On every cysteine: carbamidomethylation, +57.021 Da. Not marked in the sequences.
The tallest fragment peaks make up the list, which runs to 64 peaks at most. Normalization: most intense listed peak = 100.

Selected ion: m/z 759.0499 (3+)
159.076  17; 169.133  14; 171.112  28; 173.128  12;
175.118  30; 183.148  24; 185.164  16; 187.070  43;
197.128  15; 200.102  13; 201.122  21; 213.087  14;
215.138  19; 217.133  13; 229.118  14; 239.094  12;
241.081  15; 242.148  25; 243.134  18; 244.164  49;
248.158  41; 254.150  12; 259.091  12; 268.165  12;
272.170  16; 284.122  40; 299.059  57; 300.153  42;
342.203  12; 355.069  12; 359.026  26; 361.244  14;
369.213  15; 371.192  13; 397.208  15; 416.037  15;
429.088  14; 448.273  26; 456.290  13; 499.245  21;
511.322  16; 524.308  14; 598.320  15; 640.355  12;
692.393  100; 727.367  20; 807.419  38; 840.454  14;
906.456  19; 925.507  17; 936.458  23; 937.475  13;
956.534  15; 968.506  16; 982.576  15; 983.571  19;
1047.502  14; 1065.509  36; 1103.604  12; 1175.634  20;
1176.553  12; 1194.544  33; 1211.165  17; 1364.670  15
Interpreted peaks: 159.076 a2, 187.070 b2, 242.148 int(LAG), 248.158 y2, 300.153 b3, 342.203 int(VEL), 361.244 y3, 371.192 int(ELAG), 448.273 y4, 499.245 b5, 598.320 b6, 692.393 y6, 727.367 b7, 807.419 y7, 840.454 b8, 936.458 y8, 968.506 b10, 1047.502 y9-H2O, 1065.509 y9, 1176.553 y10-H2O, 1194.544 y10, 1364.670 y12
Interpretation: DALQAVELAGLEEEDPFSLTK
How sure: 99%
Molecular formula: C100H159N23O37
Matched intensity: 43%
Bond coverage: 16 of 20
Neutral mass: 2274.128 Da

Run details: Sample source (organism): Moorella thermoacetica ATCC 39073. Spores lysed by bead beating, proteins given a short SDS-PAGE migration and in-gel trypsin digestion; nanoLC C18 75-min gradient on a Q Exactive Plus, data-dependent HCD, label-free spectral counting. The sample: strain: ATCC 39073; material: spores; treatment: sporulation at 55 °C; medium: meat liver agar; extract: total spore protein extract. The proteins had been digested by trypsin. The measurements used Exactive Plus as the mass spectrometer and HCD for fragmentation.